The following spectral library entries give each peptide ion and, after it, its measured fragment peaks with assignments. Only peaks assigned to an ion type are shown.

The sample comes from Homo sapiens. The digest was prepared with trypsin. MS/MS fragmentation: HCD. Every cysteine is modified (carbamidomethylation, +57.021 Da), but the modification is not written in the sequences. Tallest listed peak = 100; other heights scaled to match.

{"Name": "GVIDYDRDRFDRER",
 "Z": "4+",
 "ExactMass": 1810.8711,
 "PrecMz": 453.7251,
 "ions": {"120.081": [5, "immonium F"],"129.102": [100, "a2"],"136.076": [10, "immonium Y"],"157.097": [9, "b2"],"157.108": [5, "y1-H2O"],"175.119": [35, "y1"],"230.635": [5, "y3^2+"],"293.491": [6, "y6^3+"],"383.867": [5, "y8^3+"],"430.728": [5, "y6-H2O^2+"],"431.219": [7, "y6-NH3^2+"],"439.733": [5, "y6^2+"],"476.564": [6, "y10^3+"],"476.897": [6, "y10^3+ iso1"],"514.906": [6, "y11^3+"],"546.596": [16, "b13^3+"],"552.600": [15, "y12^3+"]}}
Assignment confidence: secure, 98%

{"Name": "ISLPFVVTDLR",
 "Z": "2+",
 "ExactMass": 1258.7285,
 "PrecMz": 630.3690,
 "ions": {"120.080": [8, "immonium F"],"158.092": [36, "y1-NH3"],"173.128": [11, "a2"],"175.118": [20, "y1"],"183.112": [11, "b2-H2O"],"201.122": [17, "b2"],"211.143": [4, "LP internal"],"217.133": [27, "PF-CO internal"],"245.127": [32, "PF internal"],"271.175": [4, "y2-NH3"],"288.202": [58, "y2"],"296.195": [8, "b3-H2O"],"344.196": [15, "PFV internal"],"415.217": [7, "VVTD internal"],"473.769": [13, "y8^2+"],"504.275": [10, "y4"],"603.344": [31, "y5"],"659.338": [5, "PFVVTD internal"],"702.411": [44, "y6"],"849.478": [32, "y7"],"946.531": [100, "y8"],"1059.616": [8, "y9"],"1146.647": [12, "y10"]}}
Assignment confidence: secure, 99%